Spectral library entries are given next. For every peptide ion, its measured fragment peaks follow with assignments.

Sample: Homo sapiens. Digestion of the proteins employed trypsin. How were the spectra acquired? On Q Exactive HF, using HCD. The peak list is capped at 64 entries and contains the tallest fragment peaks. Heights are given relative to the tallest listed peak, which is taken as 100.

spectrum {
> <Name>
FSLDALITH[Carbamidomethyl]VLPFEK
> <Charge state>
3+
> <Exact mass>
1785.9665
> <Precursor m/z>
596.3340
129.103|23 <y1-H2O+>; 130.085|18 <y1-NH3+>; 143.119|9; 147.114|32 <y1+>; 159.093|12; 162.092|29;
167.094|10; 173.129|24; 175.119|10; 187.073|8; 199.183|46; 201.125|21;
207.114|80 <a2+>; 217.098|11 <b2-H2O+>; 219.176|100; 227.177|54; 229.117|19; 235.108|40 <b2+>;
245.127|10; 258.147|20 <y2-H2O+>; 276.158|20 <y2+>; 300.156|35 <internal-LDA>; 316.153|17 <internal-SLD>; 326.245|11;
330.181|9 <b3-H2O+>; 374.175|13 <internal-PFE>; 379.213|25; 387.188|11 <internal-SLDA>; 413.239|11 <internal-LDAL>; 494.219|9;
494.366|19; 508.294|19 <internal-ITH[Carbamidomethyl]V>; 514.280|19 <y8++>; 520.280|72 <y4+>; 570.830|15 <y9++>; 607.319|27;
608.347|9; 621.368|11; 627.364|14 <y10++>; 633.367|23 <y5+>; 662.893|22 <y11++>; 708.377|9;
720.409|70 <y12++>; 720.882|19; 721.397|14; 732.425|17 <y6+>; 764.399|10; 776.950|21 <y13++>;
784.426|10; 804.456|12; 805.483|16; 807.444|13; 820.450|14 <y14++>; 867.472|61;
920.519|29; 926.521|20 <y7+>; 927.506|10; 966.543|51; 1007.549|11; 1027.567|34 <y8+>;
1033.603|19; 1120.634|9; 1121.653|9; 1140.633|17 <y9+>
}
Match probability: 90%